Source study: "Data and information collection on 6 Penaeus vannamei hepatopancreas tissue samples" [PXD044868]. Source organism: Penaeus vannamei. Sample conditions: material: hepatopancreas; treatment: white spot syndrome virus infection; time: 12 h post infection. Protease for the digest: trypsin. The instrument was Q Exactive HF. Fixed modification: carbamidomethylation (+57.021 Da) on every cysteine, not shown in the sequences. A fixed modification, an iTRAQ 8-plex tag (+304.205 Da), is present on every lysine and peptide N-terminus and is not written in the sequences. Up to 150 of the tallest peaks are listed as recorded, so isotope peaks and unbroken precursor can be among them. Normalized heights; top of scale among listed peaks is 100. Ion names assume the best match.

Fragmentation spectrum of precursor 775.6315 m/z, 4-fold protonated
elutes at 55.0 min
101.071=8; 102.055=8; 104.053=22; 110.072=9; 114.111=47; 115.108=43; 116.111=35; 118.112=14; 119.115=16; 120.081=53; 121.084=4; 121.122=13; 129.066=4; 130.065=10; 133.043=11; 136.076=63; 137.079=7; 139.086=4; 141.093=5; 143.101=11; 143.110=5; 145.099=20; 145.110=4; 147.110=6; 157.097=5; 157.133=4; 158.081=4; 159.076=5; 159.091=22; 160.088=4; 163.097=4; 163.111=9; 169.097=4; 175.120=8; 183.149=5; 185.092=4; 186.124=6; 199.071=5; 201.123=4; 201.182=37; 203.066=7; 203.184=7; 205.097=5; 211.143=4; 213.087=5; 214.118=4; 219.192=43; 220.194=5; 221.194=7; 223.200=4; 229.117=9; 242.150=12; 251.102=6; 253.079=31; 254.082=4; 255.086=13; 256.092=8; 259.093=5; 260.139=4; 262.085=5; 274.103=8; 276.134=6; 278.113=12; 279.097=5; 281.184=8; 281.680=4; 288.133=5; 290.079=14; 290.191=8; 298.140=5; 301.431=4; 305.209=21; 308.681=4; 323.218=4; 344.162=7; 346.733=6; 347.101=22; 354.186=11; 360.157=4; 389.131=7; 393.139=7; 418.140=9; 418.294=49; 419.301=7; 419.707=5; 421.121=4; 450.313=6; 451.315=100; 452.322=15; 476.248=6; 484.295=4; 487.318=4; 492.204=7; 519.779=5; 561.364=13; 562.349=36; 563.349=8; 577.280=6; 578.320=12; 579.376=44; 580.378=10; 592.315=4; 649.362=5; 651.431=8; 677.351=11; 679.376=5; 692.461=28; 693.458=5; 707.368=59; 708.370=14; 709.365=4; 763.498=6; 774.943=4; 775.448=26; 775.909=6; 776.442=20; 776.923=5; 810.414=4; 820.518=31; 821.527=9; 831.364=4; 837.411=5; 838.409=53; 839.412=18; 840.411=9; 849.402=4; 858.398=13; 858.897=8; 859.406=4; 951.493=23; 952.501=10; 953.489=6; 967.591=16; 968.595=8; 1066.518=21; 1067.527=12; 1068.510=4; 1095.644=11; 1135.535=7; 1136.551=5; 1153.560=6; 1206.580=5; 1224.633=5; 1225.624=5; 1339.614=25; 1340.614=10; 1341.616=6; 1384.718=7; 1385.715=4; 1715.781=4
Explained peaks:
101.071	Imm-Q
102.055	Imm-E
104.053	Imm-M
114.111	reporter
115.108	reporter
116.111	reporter
118.112	reporter
119.115	reporter
121.122	reporter
129.066	internal-GA
133.043	Imm-C(cam)
136.076	Imm-Y
137.079	Imm-Y+i
159.076	internal-SA
186.124	internal-NV-CO
201.123	internal-LD-CO
203.066	internal-DS
205.097	internal-FG
214.118	internal-NV
229.117	internal-LD
242.150	internal-LQ
251.102	internal-DY-CO
256.092	internal-DSA-H2O
262.085	internal-CE-CO
274.103	internal-DSA
276.134	internal-GAF
278.113	internal-YN
279.097	internal-DY
281.680	y2-NH3²⁺
290.079	internal-CE
290.191	y2²⁺
305.209	cleaved tag
346.733	y3²⁺
347.101	internal-CEG
360.157	internal-MLD
389.131	internal-DSAD
393.139	internal-DYN
418.140	internal-CEGA
418.294	b1
419.301	b1+i
421.121	internal-CEM
451.315	y1
452.322	y1+i
484.295	y6²⁺
492.204	internal-DYNV
561.364	y2-H2O
562.349	y2-NH3
563.349	y2-NH3+i
578.320	b2
579.376	y2
580.378	y2+i
679.376	a3
692.461	y3
693.458	y3+i
707.368	b3
708.370	b3+i
763.498	y4
810.414	a4
820.518	y5
821.527	y5+i
838.409	b4
839.412	b4+i
840.411	b4+2i
951.493	b5
952.501	b5+i
967.591	y6
968.595	y6+i
1066.518	b6
1067.527	b6+i
1095.644	y8
1135.535	b7-H2O
1153.560	b7
1206.580	b8-H2O
1339.614	b9
1340.614	b9+i
1341.616	b9+2i
1384.718	y10
1385.715	y10+i
1715.781	b12
Match: LCEMLDSADYNVCEGAFGALQK [0.99]
Precursor mass error: -0.1 ppm
Intensity explained: 66%
Cleavages seen: 16 of 21
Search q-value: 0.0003
Measured neutral mass: 3098.497 Da